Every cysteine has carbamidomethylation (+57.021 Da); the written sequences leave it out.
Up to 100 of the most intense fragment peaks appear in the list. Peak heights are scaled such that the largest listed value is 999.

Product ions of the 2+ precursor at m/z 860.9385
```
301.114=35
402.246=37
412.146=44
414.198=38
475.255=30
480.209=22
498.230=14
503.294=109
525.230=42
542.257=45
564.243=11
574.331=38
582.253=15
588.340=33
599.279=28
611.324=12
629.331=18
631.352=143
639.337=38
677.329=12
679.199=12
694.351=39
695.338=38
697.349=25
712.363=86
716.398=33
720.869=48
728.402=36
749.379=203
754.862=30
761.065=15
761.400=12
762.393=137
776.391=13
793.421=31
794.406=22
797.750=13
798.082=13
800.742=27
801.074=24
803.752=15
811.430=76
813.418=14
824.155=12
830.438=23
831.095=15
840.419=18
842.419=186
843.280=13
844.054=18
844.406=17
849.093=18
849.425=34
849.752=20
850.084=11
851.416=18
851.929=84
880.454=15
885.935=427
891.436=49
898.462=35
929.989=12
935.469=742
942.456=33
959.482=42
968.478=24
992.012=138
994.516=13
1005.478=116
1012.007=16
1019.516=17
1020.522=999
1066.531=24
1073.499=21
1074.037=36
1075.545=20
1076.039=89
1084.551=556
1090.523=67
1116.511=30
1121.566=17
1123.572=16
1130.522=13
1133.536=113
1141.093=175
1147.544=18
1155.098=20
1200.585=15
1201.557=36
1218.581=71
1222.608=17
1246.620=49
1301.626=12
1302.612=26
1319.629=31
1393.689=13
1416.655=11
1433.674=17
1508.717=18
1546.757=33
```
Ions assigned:
ion	m/z
y3 +NIR	402.246
y4 +T	503.294
y5 +A	574.331
y6 +G	631.352
y7 +M	762.393
y8 +E	891.436
y9 +N	1005.478
y10 +Q	1133.536
y11 +L	1246.620
y12 +F	1393.689
y12^2	697.349
y13 +D	1508.717
y13^2	754.862
b4	475.255
b5 +L	588.340
b6 +Q	716.398
b7 +N	830.438
b8 +E	959.482
b9 +M	1090.523
b10 +G	1147.544
b11 +A	1218.581
b12 +T	1319.629
b13 +N	1433.674
b14 +I	1546.757
y10-NH3	1116.511
b7-NH3	813.418
b8-NH3	942.456
b9-NH3	1073.499
b10-NH3	1130.522
b11-NH3	1201.557
b12-H2O	1301.626
b12-NH3	1302.612
b13-NH3	1416.655
parent-H2O^2	851.929
Putative peptide: VIDFLQNEMGATNIR
Posterior probability: 0.99
Mods: none; Calculated mass: 1719.8614 Da; Mass error: +0.6 ppm; Explained intensity: 24%; Bond coverage: 13 of 14; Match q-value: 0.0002; Taxon: Staphylococcus aureus; Observed mass: 1719.862 Da

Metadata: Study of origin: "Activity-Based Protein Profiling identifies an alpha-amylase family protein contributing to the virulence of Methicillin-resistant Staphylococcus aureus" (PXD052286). The sample comes from Staphylococcus aureus. Conditions of this sample: strain: USA300 JE2; material: cells; medium: tryptic soy agar with 100 mM MgCl2; time: 24 h growth; extract: streptavidin enrichment of probe-labelled proteins. For digestion, trypsin was used. Fragmentation by CID; spectra measured on LTQ Orbitrap.